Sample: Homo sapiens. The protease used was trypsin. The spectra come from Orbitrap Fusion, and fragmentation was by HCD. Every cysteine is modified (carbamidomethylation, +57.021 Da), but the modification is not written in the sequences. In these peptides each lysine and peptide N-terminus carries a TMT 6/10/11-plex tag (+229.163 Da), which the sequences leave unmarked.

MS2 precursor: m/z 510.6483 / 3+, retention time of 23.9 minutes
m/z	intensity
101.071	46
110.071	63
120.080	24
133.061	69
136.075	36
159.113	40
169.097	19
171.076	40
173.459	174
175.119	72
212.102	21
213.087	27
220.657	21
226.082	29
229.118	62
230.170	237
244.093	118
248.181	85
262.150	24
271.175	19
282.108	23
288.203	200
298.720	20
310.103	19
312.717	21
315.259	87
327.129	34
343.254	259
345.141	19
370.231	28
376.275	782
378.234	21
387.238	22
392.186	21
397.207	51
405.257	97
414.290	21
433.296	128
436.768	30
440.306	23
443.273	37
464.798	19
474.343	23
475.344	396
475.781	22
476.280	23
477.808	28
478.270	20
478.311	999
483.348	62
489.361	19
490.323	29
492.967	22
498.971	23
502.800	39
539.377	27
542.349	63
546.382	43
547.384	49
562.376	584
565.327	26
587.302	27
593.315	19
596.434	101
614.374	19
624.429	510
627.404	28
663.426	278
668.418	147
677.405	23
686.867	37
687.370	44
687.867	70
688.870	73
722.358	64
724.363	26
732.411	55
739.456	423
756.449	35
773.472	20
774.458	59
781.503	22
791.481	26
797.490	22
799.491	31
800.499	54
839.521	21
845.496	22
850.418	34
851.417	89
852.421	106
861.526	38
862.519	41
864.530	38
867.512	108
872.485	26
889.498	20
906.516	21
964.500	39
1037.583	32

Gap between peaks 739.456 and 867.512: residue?
The gap comes to 128.056. The residue that fits is glutamine (Q), residue mass 128.059.

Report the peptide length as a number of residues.
The peptide has 10 residues.

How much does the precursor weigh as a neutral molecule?
Using (m/z − 1.00728) × 3, the mass is 1528.923 Da.

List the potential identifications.
LPAIDQTSVK
Posterior probability: 0.99
Next best: none in contention

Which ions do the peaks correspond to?
m/z 101.071: immonium Q
m/z 169.097: internal PA
m/z 229.118: internal ID
m/z 230.170: cleaved tag
m/z 244.093: internal DQ
m/z 315.259: a_1+
m/z 327.129: internal DQT-H2O
m/z 343.254: b_1+
m/z 345.141: internal DQT
m/z 376.275: y_1+
m/z 387.238: y_5-H2O++
m/z 397.207: internal PAID
m/z 440.306: b_2+
m/z 475.344: y_2+
m/z 483.348: a_3+
m/z 562.376: y_3+
m/z 596.434: a_4+
m/z 624.429: b_4+
m/z 663.426: y_4+
m/z 739.456: b_5+
m/z 773.472: y_5-H2O+
m/z 774.458: y_5-NH3+
m/z 791.481: y_5+
m/z 839.521: a_6+
m/z 867.512: b_6+
m/z 906.516: y_6+
m/z 1037.583: b_8-H2O+

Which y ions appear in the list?
y1, y2, y3, y4, y5 and y6.

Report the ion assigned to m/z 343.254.
The peak at m/z 343.254 is the ion b_1+, which here means the first residue (L), charge 1+.

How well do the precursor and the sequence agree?
Calculated m/z: 510.6483; error: 0.0 ppm.

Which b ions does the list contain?
b1, b2, b4, b5 and b6.